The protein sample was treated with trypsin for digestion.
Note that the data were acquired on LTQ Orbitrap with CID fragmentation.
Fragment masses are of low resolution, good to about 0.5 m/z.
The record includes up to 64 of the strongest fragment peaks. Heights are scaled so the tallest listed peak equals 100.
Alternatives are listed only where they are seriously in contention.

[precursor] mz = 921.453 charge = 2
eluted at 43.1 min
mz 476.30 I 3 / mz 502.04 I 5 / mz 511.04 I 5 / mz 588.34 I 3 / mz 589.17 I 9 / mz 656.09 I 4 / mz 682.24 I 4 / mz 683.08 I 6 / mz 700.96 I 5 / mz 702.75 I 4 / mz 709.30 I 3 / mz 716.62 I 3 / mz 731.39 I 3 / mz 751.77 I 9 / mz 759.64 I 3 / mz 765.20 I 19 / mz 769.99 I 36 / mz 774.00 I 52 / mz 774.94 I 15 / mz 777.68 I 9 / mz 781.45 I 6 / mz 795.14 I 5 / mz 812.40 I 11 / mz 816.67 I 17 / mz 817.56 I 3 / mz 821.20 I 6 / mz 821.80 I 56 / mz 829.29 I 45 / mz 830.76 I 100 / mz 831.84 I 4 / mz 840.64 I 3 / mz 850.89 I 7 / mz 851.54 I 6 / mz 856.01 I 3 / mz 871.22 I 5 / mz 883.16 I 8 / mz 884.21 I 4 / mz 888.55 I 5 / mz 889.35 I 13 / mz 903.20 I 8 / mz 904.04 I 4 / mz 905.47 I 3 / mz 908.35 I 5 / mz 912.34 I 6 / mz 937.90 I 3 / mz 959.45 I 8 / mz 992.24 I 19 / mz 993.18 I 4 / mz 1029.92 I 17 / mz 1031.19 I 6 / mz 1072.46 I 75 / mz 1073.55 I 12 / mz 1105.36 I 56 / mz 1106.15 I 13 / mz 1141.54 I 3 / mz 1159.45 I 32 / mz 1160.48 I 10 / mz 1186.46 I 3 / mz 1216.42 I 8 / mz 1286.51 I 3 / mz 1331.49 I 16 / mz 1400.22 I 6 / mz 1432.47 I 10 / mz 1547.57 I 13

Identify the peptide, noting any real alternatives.
LAAGEVDRFLSGDTDIY, confident, 99%

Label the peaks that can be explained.
511.04 is y(4) | 656.09 is b(7) | 683.08 is y(6) | 765.20 is y(13)^2 or b(15)-18^2 | 769.99 is y(7) | 812.40 is b(8) | 829.29 is y(15)^2 | 830.76 is b(16)^2 | 883.16 is y(8) | 884.21 is y(8) iso1 | 912.34 is parent-18^2 | 959.45 is b(9) | 1072.46 is b(10) | 1073.55 is b(10) iso1 | 1141.54 is b(11)-18 | 1159.45 is b(11) | 1160.48 is b(11) iso1 | 1186.46 is y(10) | 1216.42 is b(12) | 1331.49 is b(13) | 1432.47 is b(14) | 1547.57 is b(15)

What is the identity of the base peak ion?
m/z 830.76 = b(16)^2; the first 16 residues (LAAGEVDRFLSGDTDI), charge 2+.